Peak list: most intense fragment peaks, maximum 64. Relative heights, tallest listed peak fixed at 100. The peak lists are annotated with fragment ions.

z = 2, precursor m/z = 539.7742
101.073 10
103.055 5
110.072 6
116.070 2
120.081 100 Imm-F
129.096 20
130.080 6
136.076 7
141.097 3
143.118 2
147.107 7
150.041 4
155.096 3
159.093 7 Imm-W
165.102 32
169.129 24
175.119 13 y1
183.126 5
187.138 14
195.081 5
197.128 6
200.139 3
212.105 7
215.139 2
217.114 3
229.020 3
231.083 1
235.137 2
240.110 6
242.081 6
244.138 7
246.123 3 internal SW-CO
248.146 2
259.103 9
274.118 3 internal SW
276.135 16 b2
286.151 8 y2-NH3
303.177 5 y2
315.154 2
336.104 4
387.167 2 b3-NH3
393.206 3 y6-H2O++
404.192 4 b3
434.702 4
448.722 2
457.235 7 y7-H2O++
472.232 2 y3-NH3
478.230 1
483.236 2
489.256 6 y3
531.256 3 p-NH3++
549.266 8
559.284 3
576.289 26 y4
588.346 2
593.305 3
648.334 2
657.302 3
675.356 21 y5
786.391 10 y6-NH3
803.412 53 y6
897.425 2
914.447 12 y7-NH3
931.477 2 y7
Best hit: FQQVSWQR
How sure: 99%
Error: -1.6 ppm
Matched intensity: 55%
Taxon: Campylobacter jejuni
Neutral mass: 1077.534 Da
Stretches of unproven order: none

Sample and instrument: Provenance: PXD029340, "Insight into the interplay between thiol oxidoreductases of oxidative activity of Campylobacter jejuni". The specimen is from Campylobacter jejuni subsp. jejuni 81116. Periplasmic extracts (TSE osmotic shock), TCA precipitation, TCEP reduction, MMTS blocking, trypsin digestion, Oasis SPE; nanoAcquity UPLC BEH C18 (160 min ACN gradient) coupled to Q Exactive; pooled samples also measured in three m/z ranges. The sample: strain: 81116; genome: CP000814; material: cells; extract: periplasmic proteins (osmotic shock, TCA precipitation); medium: BHI with 5% fetal bovine serum; time: 16-18 h; setting: microaerobic, 37 °C. The proteins had been digested by trypsin. Tandem mass spectra were obtained on Q Exactive.